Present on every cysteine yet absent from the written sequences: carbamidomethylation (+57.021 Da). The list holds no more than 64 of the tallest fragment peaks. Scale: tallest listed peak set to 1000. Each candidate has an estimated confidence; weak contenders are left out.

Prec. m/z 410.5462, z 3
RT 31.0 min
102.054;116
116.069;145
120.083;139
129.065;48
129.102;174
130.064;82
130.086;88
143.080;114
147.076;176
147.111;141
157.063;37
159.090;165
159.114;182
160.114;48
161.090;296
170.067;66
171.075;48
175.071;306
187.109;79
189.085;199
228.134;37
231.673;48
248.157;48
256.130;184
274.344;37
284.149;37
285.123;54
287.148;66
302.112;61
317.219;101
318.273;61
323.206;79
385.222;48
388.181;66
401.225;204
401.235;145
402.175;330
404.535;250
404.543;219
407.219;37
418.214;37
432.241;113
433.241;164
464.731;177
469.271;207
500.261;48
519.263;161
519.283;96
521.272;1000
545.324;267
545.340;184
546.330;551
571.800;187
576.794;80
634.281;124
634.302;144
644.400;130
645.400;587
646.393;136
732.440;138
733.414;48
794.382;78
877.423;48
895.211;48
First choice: STIDRDFFTK
Certainty: near certain
Other candidates: -
Molecular formula: C55H84N14O18
Theoretical neutral mass: 1228.6088 Da
Error: +6.5 ppm
Intensity explained: 32%
Observed mass: 1228.617 Da
Termini: one end was not made by the enzyme
Assignments: 147.111 -> y1 +K; 248.157 -> y2 +T; 407.219 -> y6²⁺; 464.731 -> y7²⁺ +D; 521.272 -> y8²⁺ +I; 571.800 -> y9²⁺ +T; 189.085 -> b2 +ST; 287.148 -> b5²⁺ +IDR; 418.214 -> b7²⁺ +DF; 129.102 -> y1-H2O; 130.086 -> y1-NH3; 116.069 -> y2-NH3²⁺; 171.075 -> b2-H2O; 161.090 -> a2; 404.543 -> p-H2O³⁺; 385.222 -> internal IDR; 120.083 -> imm F

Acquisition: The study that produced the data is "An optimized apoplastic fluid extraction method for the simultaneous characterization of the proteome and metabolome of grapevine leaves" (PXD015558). The sample analysed here came from Vitis vinifera. Recorded for this sample: material: leaf apoplastic fluid; extract: apoplastic proteins, methanol/ammonium acetate precipitated, in-gel trypsin digest. The peptides result from digestion with trypsin. MS/MS acquired on TripleTOF 6600.